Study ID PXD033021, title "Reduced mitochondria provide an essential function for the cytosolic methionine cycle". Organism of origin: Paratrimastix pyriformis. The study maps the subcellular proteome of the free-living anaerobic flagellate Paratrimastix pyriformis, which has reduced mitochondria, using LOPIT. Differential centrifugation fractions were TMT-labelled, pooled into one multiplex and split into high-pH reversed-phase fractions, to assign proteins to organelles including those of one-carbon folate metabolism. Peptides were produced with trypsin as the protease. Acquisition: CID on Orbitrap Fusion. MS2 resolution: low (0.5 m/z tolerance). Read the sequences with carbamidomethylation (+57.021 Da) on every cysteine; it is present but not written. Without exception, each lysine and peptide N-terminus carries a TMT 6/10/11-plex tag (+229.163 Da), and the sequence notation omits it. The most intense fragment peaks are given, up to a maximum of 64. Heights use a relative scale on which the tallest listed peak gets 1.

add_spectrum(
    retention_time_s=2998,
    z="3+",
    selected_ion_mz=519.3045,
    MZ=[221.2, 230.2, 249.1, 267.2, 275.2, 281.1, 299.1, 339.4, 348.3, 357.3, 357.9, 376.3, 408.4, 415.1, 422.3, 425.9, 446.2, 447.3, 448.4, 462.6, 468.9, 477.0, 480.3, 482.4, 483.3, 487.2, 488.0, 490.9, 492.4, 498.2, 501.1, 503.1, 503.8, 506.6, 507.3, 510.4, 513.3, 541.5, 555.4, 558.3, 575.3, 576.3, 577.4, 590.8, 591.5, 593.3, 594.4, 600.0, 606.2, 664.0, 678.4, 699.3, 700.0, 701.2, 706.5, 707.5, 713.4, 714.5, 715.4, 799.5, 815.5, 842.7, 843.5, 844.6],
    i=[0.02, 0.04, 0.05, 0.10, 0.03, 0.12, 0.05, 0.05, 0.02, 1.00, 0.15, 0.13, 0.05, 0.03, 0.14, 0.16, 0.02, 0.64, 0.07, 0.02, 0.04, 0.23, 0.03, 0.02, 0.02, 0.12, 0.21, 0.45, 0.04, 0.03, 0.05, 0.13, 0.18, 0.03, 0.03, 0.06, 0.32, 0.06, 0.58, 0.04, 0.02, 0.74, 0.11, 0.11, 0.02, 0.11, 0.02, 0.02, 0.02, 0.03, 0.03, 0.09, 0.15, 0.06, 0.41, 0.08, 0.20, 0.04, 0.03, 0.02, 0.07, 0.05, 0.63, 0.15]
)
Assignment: SYLLHHEAK (high)
Calculated mass: 1554.8924 Da
Protein: Flavodoxin-like domain-containing protein (PAPYR_5731, A0ABQ8UH26)
Protein positions: 113-121
Protein's organism: Paratrimastix pyriformis
Measured neutral mass: 1554.892 Da
Order not fixed by the main ion series: S1-Y2
Peak annotations: 357.3 (y4 2+) | 576.3 (y3) | 447.3 (y2) | 843.5 (b5) | 555.4 (b7 2+) | 490.9 (b6 2+) | 706.5 (b4) | 513.3 (precursor-H2O 3+) | 713.4 (y4) | 425.9 (y5 2+) | 844.6 (b5 13C) | 422.3 (b5 2+) | 376.3 (y1) | 593.3 (b3) | 577.4 (y3 13C) | 590.8 (b8 2+) | 707.5 (b4 13C) | 448.4 (y2 13C) | 558.3 (y3-H2O) | 714.5 (y4 13C) | 480.3 (b2) | 594.4 (b3 13C) | 575.3 (b3-H2O)